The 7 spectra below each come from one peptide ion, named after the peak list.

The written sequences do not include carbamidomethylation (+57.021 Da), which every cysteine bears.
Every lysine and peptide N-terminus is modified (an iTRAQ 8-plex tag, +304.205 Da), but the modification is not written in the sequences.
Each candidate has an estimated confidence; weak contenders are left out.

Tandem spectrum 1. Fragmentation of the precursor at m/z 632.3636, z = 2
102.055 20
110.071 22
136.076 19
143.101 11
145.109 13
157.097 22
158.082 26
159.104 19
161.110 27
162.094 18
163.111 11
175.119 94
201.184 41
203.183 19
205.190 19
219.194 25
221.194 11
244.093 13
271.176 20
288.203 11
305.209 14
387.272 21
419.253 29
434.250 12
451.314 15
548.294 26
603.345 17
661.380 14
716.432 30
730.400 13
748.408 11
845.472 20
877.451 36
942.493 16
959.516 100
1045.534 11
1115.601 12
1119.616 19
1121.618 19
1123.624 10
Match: NELSEVIR (99%)
Peak assignments: 102.055 is Imm-E, 175.119 is y1, 271.176 is y2-NH3, 288.203 is y2, 387.272 is y3, 419.253 is b1, 548.294 is b2, 603.345 is y5, 661.380 is b3, 716.432 is y6, 730.400 is b4-H2O, 748.408 is b4, 845.472 is y7, 877.451 is b5, 959.516 is b6-NH3

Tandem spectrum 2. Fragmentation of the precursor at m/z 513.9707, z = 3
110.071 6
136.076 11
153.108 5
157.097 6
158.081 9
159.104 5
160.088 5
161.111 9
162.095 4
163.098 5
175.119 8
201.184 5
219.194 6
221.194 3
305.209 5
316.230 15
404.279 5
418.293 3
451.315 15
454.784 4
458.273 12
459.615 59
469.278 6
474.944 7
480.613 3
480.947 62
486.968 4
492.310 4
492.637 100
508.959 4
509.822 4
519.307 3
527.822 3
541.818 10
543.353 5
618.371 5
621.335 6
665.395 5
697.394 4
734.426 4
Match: VRVM[Oxidation]LYPSRV (90%)
Peak assignments: 136.076 is Imm-Y, 404.279 is b1, 458.273 is y4, 492.637 is precursor-CH4SO+++, 541.818 is b6++, 543.353 is b2-NH3, 621.335 is y5, 734.426 is y6

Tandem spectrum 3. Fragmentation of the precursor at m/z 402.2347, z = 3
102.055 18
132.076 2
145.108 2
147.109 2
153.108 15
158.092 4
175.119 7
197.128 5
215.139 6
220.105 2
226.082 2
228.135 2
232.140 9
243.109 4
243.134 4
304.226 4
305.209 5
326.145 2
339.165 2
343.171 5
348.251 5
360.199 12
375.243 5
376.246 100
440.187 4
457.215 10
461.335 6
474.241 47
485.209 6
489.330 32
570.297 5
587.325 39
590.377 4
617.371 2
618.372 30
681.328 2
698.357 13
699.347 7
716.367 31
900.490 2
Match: AIELNQGR (99%)
Peak assignments: 102.055 is Imm-E, 158.092 is y1-NH3, 175.119 is y1, 215.139 is internal IE-CO, 228.135 is internal LN, 232.140 is y2, 243.109 is internal NQ, 243.134 is internal IE, 343.171 is y3-NH3, 348.251 is a1, 360.199 is y3, 376.246 is b1, 457.215 is y4-NH3, 461.335 is a2, 474.241 is y4, 489.330 is b2, 570.297 is y5-NH3, 587.325 is y5, 590.377 is a3, 618.372 is b3, 698.357 is y6-H2O, 699.347 is y6-NH3, 716.367 is y6

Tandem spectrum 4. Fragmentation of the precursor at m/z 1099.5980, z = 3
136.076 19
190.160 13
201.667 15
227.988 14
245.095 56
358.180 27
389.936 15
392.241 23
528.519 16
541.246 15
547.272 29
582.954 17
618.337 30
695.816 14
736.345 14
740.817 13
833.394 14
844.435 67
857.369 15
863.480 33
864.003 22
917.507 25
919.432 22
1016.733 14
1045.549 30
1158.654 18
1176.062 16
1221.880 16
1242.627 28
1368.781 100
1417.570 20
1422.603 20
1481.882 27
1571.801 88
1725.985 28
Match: SPEPEPTSLLSEPM[Oxidation]LPLLQALLQTSER (90%)
Peak assignments: 245.095 is internal PM[Oxidation], 358.180 is internal PM[Oxidation]L, 392.241 is b1, 618.337 is b3, 844.435 is b5, 863.480 is y15++, 917.507 is y8, 1045.549 is y9, 1158.654 is y10, 1368.781 is y12, 1481.882 is y13, 1571.801 is b12, 1725.985 is y15

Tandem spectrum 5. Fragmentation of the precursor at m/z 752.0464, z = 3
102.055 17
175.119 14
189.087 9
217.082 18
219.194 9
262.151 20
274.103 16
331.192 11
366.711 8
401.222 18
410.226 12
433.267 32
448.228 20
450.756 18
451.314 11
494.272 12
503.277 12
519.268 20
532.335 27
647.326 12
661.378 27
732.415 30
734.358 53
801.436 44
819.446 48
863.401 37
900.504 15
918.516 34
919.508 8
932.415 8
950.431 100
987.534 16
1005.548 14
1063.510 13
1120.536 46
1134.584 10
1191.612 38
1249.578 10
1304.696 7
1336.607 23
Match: QVEASVSEGLSESQAWSR (99%)
Peak assignments: 102.055 is Imm-E, 175.119 is y1, 189.087 is internal SE-CO, 217.082 is internal SE, 262.151 is y2, 274.103 is internal SEG, 433.267 is b1, 448.228 is y3, 519.268 is y4, 532.335 is b2, 647.326 is y5, 661.378 is b3, 732.415 is b4, 734.358 is y6, 801.436 is b5-H2O, 819.446 is b5, 863.401 is y7, 900.504 is b6-H2O, 918.516 is b6, 932.415 is y8-H2O, 950.431 is y8, 987.534 is b7-H2O, 1005.548 is b7, 1063.510 is y9, 1120.536 is y10, 1134.584 is b8, 1191.612 is b9, 1249.578 is y11, 1304.696 is b10, 1336.607 is y12

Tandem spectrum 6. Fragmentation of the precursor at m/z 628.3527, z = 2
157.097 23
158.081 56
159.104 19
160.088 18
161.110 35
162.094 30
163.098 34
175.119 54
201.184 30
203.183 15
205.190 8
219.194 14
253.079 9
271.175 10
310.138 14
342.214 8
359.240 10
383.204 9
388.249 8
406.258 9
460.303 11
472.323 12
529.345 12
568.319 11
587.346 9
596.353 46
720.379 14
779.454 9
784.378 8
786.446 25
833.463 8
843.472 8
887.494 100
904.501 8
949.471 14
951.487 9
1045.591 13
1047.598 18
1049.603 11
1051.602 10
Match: TGSSM[Oxidation]IAIR (90%)
Peak assignments: 175.119 is y1, 271.175 is y2-NH3, 342.214 is y3-NH3, 359.240 is y3, 406.258 is b1, 472.323 is y4, 596.353 is precursor-CH4SO++, 720.379 is b5-CH4SO, 784.378 is b5, 786.446 is y8-CH4SO, 833.463 is b6-CH4SO, 904.501 is b7-CH4SO

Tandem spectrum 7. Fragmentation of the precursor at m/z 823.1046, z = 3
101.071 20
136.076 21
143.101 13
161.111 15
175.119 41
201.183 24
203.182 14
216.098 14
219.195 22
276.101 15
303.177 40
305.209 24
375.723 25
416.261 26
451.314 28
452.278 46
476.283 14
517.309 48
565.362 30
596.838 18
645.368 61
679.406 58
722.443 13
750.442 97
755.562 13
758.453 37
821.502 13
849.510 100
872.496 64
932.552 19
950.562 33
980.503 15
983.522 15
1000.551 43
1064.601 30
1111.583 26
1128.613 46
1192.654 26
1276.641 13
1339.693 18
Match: FLNAVTNQM[Oxidation]QQNLQTLQR (99%)
Peak assignments: 101.071 is Imm-Q, 175.119 is y1, 216.098 is internal TN, 276.101 is internal QM[Oxidation], 303.177 is y2, 416.261 is y3, 452.278 is b1, 517.309 is y4, 565.362 is b2, 645.368 is y5, 679.406 is b3, 750.442 is b4, 758.453 is y6, 849.510 is b5, 872.496 is y7, 932.552 is b6-H2O, 950.562 is b6, 983.522 is y8-NH3, 1000.551 is y8, 1064.601 is b7, 1111.583 is y9-NH3, 1128.613 is y9, 1192.654 is b8, 1339.693 is b9

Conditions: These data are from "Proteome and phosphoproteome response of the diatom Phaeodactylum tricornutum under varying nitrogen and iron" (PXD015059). This sample is of Phaeodactylum tricornutum origin. The protease used was trypsin. Spectra from LTQ Orbitrap Velos.